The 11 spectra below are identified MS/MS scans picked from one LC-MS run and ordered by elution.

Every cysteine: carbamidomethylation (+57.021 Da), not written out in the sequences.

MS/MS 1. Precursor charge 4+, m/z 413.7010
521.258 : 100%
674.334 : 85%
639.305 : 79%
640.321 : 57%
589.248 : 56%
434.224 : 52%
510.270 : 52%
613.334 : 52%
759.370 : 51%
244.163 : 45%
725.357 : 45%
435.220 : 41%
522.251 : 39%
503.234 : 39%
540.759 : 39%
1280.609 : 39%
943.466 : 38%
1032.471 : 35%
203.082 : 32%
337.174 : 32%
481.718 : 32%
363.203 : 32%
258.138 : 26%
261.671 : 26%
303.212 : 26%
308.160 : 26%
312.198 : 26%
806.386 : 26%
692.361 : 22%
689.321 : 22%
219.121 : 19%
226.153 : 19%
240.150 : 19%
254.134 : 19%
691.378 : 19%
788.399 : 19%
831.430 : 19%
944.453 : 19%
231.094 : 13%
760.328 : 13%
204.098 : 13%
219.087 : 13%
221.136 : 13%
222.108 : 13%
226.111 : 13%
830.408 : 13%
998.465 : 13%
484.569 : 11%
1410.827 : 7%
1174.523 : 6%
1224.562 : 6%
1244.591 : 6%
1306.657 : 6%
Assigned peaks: 521.26 (y5); 674.33 (y7-NH3); 434.22 (y4); 725.36 (y14++); 540.76 (y10++); 943.47 (y9); 1032.47 (b10); 203.08 (b2); 337.17 (y7-H2O++); 806.39 (y8)
First choice: AMAVAQHHDAVSGTEK
Confidence: probable
Molecular formula: C68H110N22O24S
Intensity explained: 31%
Bonds covered: 7 of 15
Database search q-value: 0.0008

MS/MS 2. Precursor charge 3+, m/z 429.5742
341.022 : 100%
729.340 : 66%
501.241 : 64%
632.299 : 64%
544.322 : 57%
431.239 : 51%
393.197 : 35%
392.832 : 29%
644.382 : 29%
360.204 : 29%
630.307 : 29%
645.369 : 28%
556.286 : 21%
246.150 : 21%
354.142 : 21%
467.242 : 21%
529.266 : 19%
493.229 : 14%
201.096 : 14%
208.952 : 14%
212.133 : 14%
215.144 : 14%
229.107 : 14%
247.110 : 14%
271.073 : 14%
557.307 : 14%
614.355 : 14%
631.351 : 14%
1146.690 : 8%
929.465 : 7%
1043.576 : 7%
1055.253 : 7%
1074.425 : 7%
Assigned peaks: 544.32 (y5); 431.24 (y4); 360.20 (y3); 630.31 (b6); 529.27 (b5); 215.14 (b2)
First choice: TLAQDTILANAR
Confidence: probable
Molecular formula: C54H95N17O19
Intensity explained: 23%
Bonds covered: 6 of 11
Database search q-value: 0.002

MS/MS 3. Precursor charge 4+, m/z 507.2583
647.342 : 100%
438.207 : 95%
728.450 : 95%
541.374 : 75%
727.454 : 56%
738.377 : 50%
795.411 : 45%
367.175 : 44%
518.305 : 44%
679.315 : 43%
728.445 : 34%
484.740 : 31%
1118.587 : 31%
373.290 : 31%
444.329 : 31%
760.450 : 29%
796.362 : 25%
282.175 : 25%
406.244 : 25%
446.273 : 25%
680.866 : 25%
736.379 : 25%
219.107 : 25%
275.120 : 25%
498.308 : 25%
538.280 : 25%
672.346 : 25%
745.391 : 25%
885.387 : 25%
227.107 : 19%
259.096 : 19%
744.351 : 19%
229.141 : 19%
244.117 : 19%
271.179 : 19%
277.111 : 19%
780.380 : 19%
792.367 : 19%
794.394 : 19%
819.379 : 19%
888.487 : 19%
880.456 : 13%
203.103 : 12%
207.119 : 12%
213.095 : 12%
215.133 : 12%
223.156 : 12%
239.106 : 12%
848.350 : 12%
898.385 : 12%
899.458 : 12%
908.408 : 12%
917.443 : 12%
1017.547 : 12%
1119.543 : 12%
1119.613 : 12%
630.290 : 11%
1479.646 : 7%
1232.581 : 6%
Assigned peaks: 647.34 (y5); 438.21 (b4); 367.18 (b3); 518.31 (y4); 1118.59 (y9); 760.45 (y6); 680.87 (y11++); 736.38 (y12-H2O++); 672.35 (y11-NH3++); 745.39 (y12++); 888.49 (y7); 917.44 (b16-H2O++); 1017.55 (y8)
First choice: HTQAVEELTEQLEQSKR
Confidence: confident
Molecular formula: C84H140N26O32
Intensity explained: 30%
Bonds covered: 10 of 16
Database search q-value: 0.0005

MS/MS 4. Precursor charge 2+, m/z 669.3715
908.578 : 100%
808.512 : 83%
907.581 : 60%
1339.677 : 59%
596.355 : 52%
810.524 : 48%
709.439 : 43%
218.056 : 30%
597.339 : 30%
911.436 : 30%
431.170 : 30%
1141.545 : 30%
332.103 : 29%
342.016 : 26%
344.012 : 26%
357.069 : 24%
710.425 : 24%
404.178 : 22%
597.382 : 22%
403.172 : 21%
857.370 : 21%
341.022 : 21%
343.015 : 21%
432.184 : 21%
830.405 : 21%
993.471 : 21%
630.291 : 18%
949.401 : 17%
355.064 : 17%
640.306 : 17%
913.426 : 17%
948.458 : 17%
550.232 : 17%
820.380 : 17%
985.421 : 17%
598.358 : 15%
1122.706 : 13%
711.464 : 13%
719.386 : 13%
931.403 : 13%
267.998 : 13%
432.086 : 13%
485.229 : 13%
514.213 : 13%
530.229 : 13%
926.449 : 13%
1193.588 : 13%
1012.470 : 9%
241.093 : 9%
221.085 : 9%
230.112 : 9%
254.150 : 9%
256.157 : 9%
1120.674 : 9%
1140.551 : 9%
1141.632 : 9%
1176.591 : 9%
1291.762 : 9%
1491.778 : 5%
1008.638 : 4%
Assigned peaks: 808.51 (y8); 907.58 (y9); 596.36 (y6); 709.44 (y7); 218.06 (b2); 431.17 (b4); 332.10 (b3); 530.23 (b5); 254.15 (int(GVP)); 1120.67 (y11)
First choice: GCNVVVIPAGVPR
Confidence: confident
Molecular formula: C58H100N18O16S
Intensity explained: 27%
Bonds covered: 6 of 12
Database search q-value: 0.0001

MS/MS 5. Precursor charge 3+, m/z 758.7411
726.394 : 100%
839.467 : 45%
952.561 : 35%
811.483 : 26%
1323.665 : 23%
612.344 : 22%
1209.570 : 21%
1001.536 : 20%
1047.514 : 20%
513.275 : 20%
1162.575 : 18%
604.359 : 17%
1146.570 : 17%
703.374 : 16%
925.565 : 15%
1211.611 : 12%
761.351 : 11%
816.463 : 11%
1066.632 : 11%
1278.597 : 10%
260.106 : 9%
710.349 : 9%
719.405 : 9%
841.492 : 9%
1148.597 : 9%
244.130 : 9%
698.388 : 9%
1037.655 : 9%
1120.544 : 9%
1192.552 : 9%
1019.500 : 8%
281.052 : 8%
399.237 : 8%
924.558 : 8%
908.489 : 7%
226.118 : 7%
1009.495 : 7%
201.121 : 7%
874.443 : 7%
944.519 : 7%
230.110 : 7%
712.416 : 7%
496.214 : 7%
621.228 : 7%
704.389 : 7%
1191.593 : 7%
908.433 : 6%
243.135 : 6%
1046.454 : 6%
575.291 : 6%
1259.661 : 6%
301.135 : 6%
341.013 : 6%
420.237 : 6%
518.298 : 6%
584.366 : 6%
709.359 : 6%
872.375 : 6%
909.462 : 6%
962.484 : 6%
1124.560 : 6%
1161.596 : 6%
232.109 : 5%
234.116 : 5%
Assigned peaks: 726.39 (b6); 839.47 (b7); 952.56 (b8); 612.34 (b5); 1209.57 (y11); 513.28 (b4); 604.36 (y5); 719.41 (y6); 698.39 (a6); 1192.55 (y11-NH3); 399.24 (b3); 924.56 (a8); 704.39 (b13-NH3++); 420.24 (b7++); 709.36 (b6-NH3)
First choice: RLENVNILISNTGMDTDKIK
Confidence: probable
Molecular formula: C96H168N28O33S
Intensity explained: 41%
Bonds covered: 9 of 19
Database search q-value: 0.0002

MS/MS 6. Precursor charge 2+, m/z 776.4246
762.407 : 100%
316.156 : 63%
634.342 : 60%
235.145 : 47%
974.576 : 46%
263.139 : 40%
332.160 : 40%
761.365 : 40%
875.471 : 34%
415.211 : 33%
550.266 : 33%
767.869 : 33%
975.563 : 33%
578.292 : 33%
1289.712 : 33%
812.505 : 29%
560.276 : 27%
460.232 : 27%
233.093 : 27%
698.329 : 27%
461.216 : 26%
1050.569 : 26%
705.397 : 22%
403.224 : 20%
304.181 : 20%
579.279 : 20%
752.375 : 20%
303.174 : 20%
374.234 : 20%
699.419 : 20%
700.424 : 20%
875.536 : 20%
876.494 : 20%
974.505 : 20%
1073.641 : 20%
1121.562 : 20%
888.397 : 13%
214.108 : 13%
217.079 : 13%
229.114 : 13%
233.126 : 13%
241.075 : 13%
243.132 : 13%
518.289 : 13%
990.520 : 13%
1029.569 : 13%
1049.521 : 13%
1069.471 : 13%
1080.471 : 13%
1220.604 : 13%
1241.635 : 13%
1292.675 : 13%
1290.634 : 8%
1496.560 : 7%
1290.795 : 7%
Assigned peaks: 762.41 (y8); 235.15 (a2); 974.58 (y10); 263.14 (b2); 332.16 (b3-H2O); 578.29 (b5); 1289.71 (y13); 560.28 (b5-H2O); 705.40 (y7); 374.23 (y4); 1073.64 (y11)
First choice: YVSEVVIGAPYAVGK
Confidence: probable
Molecular formula: C73H114N16O21
Intensity explained: 31%
Bonds covered: 6 of 14
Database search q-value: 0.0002

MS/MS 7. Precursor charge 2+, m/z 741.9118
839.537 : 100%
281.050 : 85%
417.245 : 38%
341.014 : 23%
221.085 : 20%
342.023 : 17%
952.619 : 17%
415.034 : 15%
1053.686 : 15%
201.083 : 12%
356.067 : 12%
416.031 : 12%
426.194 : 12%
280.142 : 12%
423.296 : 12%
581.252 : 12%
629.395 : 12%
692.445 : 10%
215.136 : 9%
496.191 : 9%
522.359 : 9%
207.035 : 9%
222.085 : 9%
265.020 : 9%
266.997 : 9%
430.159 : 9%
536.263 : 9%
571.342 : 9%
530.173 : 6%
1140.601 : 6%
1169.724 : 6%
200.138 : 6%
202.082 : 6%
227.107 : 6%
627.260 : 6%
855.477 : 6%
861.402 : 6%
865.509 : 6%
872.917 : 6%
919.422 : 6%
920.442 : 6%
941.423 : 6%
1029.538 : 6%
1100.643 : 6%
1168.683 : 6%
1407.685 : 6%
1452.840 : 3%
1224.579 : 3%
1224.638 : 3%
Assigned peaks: 839.54 (y8); 417.25 (y4); 952.62 (y9); 1053.69 (y10); 201.08 (b2); 423.30 (int(PLLV)); 629.40 (y6); 430.16 (b4); 627.26 (b6-NH3); 1168.68 (y11)
First choice: AENDTIPLLVVGNK
Confidence: confident
Molecular formula: C65H111N17O22
Intensity explained: 36%
Bonds covered: 7 of 13
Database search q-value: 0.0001

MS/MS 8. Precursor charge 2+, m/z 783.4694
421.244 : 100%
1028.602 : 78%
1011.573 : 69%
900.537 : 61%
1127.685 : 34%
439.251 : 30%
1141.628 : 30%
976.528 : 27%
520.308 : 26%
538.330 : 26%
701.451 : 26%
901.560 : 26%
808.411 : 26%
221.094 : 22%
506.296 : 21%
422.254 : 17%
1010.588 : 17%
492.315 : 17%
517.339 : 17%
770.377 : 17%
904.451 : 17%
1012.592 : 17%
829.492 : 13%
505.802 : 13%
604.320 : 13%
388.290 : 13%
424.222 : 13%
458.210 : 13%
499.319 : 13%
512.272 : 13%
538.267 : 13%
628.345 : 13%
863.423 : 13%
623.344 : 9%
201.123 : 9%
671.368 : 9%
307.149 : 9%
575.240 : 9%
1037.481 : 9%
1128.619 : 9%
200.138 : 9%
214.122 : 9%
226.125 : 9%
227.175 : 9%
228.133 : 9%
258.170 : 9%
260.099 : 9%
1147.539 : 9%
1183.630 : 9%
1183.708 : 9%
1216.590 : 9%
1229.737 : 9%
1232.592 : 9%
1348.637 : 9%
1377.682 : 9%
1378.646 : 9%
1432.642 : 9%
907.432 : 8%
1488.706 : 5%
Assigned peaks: 421.24 (b4-H2O); 1028.60 (y9); 1011.57 (y9-NH3); 900.54 (y8); 1127.69 (y10); 439.25 (b4); 520.31 (b5-H2O); 538.33 (b5); 701.45 (y6); 506.30 (y9-NH3++); 1010.59 (y9-H2O); 517.34 (y4); 505.80 (y9-H2O++); 388.29 (y3); 499.32 (y4-H2O); 201.12 (int(TV)); 200.14 (int(VQ-CO)); 227.18 (int(LL)); 228.13 (int(VQ))
First choice: [-17.0265]-QLLTVQAQLAEIKK
Confidence: probable
Molecular formula: C71H124N18O21
Intensity explained: 53%
Bonds covered: 6 of 13
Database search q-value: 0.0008

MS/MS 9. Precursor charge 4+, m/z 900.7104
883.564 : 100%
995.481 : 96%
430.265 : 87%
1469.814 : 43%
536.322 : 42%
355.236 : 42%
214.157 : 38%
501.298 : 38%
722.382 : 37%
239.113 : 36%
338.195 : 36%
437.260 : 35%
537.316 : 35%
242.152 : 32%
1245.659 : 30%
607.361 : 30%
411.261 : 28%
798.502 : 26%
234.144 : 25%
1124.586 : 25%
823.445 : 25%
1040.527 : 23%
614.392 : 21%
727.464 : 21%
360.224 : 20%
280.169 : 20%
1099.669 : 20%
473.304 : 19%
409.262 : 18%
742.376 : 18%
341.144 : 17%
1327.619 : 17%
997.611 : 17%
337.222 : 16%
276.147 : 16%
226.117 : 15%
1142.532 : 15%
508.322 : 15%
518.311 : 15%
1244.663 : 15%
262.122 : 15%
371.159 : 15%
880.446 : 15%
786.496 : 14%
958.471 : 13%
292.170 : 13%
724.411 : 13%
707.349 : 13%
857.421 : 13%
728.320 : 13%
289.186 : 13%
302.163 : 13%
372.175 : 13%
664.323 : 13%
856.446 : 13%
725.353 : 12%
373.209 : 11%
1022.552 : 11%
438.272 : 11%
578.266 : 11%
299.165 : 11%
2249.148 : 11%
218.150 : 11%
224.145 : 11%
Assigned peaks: 883.56 (y9); 995.48 (b10); 536.32 (b5); 722.38 (b7); 239.11 (b2); 607.36 (b6); 411.26 (int(PSLI)); 823.45 (b8); 360.22 (y4); 473.30 (y5); 341.14 (int(PQD)); 1327.62 (b13); 997.61 (y10); 1142.53 (b11); 508.32 (a5); 518.31 (b5-H2O); 880.45 (b9); 786.50 (y8); 289.19 (y3); 372.18 (int(IEE)); 664.32 (b13++); 218.15 (y2)
First choice: HTVVVADTGDFNAIEEYKPQDATTNPSLILAAAK
Confidence: probable
Molecular formula: C159H251N41O54
Intensity explained: 40%
Bonds covered: 16 of 33
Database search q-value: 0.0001

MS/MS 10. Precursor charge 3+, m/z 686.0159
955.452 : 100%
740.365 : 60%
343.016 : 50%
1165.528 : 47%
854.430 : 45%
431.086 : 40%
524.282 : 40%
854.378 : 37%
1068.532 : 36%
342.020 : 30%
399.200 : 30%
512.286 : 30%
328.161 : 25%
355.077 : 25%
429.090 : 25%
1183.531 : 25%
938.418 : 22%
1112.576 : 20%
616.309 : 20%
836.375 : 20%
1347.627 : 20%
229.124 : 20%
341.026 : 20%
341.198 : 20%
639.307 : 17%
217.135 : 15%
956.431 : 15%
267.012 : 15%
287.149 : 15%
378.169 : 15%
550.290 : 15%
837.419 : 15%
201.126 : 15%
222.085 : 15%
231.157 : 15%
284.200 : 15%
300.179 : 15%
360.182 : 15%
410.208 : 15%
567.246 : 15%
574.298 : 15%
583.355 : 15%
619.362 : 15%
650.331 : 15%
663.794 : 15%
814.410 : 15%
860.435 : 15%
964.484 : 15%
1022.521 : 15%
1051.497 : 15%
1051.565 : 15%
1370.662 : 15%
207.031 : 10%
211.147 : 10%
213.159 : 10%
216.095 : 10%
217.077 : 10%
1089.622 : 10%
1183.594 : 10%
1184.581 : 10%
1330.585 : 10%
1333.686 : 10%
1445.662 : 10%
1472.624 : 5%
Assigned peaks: 955.45 (y8); 740.37 (y6); 1165.53 (y10-H2O); 524.28 (y4); 1068.53 (y9); 399.20 (b5); 512.29 (b6); 328.16 (b4); 938.42 (y8-NH3); 836.38 (y7-H2O); 639.31 (y5); 964.48 (y17++); 1051.50 (y9-NH3); 1445.66 (y12)
First choice: GAQAAIVVYDITNTDTFTR
Confidence: confident
Molecular formula: C90H142N24O31
Intensity explained: 35%
Bonds covered: 10 of 18
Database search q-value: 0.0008
Source protein: small monomeric GTPase (rab5c, A0A060Y3D4)

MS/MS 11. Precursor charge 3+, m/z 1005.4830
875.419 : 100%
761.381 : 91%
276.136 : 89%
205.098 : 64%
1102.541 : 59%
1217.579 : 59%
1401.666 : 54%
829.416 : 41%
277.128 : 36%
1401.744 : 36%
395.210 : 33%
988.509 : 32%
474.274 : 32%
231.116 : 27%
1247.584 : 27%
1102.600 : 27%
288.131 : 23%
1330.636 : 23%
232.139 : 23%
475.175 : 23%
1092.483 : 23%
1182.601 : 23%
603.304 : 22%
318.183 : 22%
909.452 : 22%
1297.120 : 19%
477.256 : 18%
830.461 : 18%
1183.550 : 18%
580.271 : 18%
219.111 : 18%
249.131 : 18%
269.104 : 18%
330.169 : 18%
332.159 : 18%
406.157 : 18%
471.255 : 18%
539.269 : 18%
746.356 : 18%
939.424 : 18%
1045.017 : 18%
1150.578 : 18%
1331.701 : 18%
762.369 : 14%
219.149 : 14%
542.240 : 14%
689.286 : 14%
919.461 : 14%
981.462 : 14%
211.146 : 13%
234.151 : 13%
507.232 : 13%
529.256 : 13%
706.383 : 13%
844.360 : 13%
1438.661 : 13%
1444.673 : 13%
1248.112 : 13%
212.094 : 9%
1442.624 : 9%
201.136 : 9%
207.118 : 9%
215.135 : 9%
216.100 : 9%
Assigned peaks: 875.42 (y8); 761.38 (y7); 276.14 (b3); 205.10 (b2); 1102.54 (y10); 1217.58 (y11); 988.51 (y9); 474.27 (y4); 1330.64 (y12); 232.14 (y2); 603.30 (y5); 318.18 (int(AFV))
First choice: GFAFVEFESAEAAKEALDNLNGTEIEGR
Confidence: probable
Molecular formula: C132H200N34O47
Intensity explained: 39%
Bonds covered: 11 of 27
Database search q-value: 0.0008

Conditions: In terms of species, the sample is from Oncorhynchus mykiss. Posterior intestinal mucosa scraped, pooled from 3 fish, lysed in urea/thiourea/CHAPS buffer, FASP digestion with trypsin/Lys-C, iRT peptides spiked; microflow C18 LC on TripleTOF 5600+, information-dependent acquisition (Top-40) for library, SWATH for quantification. Experimental condition: material: posterior intestinal mucosa; treatment: mock exposure (sterile tryptic soya broth); time: 3 days post exposure; extract: FASP tryptic digest. The proteins underwent trypsin digestion. The measurements were made on TripleTOF 5600.